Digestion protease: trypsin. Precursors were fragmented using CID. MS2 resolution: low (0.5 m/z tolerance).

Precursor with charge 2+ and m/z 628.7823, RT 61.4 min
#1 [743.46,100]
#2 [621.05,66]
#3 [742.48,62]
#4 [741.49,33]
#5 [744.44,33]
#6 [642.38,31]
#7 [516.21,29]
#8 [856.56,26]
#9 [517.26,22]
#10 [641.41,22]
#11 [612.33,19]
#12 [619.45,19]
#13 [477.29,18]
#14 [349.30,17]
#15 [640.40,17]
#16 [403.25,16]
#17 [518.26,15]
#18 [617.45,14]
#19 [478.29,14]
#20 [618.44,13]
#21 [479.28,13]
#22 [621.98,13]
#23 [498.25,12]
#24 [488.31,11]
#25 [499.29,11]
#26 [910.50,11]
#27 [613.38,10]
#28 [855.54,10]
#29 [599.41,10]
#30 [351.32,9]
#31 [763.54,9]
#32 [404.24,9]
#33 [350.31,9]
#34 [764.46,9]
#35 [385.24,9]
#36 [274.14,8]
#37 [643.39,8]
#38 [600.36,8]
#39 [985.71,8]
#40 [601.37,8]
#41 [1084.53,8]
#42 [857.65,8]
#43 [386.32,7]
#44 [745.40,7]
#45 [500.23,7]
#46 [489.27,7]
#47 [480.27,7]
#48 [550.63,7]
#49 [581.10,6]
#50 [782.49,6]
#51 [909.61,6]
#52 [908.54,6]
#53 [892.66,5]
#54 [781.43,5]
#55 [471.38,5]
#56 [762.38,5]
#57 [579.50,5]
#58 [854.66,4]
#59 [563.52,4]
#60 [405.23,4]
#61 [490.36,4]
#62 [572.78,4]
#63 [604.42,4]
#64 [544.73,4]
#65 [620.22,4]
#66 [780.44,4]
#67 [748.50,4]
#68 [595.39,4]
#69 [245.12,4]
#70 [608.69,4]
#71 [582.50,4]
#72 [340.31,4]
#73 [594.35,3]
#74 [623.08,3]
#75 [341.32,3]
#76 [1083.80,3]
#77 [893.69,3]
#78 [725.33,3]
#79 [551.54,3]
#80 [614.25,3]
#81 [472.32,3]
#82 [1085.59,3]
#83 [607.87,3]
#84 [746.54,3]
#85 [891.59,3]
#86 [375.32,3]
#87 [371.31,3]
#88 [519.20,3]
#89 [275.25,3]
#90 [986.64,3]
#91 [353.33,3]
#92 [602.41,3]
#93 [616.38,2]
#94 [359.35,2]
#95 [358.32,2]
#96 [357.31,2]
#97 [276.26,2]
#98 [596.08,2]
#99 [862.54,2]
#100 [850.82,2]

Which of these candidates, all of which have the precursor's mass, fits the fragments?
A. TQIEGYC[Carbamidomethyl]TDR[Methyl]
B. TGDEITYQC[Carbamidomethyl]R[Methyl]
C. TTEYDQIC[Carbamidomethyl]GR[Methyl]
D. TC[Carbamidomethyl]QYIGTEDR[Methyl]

Which one? B, TGDEITYQC[Carbamidomethyl]R[Methyl]. b and y ions with a match: 2 for A, 12 for B, 2 for C and 1 for D.

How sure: 0.90
Ion assignments: y2 349.30; y3 477.29; y4 640.40; y5 741.49; b3 274.14; b4 403.25; b5 516.21; b6 617.45; b7 780.44; b8 908.54; b4-H2O 385.24; b5-H2O 498.25; b6-H2O 599.41; b7-H2O 762.38; a4 375.32; a5 488.31